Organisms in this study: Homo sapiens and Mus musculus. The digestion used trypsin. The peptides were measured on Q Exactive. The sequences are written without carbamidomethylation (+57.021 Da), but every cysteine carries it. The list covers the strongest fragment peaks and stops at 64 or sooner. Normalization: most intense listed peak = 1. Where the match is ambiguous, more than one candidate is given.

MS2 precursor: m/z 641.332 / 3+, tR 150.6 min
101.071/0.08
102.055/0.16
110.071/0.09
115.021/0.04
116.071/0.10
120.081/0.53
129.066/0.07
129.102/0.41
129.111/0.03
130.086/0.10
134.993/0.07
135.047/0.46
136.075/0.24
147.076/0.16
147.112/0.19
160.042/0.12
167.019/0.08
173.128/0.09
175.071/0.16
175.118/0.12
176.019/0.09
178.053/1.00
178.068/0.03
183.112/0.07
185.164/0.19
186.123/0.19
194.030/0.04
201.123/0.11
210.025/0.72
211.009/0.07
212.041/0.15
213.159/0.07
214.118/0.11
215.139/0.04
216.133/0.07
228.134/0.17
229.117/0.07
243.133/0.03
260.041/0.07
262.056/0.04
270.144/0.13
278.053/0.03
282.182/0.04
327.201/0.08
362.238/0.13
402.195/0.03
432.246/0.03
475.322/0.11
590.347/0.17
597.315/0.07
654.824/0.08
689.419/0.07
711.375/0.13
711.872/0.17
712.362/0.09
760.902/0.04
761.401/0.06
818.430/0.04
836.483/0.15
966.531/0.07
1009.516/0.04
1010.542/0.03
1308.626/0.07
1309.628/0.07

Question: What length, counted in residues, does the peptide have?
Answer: A total of 17 residues.

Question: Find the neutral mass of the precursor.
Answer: 1920.974 Da, found by subtracting 1.00728 from the m/z and multiplying the difference by 3.

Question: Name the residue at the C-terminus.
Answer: K (lysine).

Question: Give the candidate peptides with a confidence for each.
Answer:
  SSLNVLDDNQFVDISKK 0.99

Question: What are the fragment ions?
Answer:
147.112,y1
362.238,y3
475.322,y4
590.347,y5
689.419,y6
836.483,y7
597.315,y10++
1308.626,y11
654.824,y11++
711.375,y12++
760.902,y13++
175.071,b2
402.195,b4
129.102,y1-H2O
130.086,y1-NH3
270.144,b3-H2O
712.362,b7-NH3
147.076,a2
327.201,internal LNV
101.071,Imm-Q
120.081,Imm-F
711.872,y12++ M+1
761.401,y13++ M+1
1309.628,y11 M+1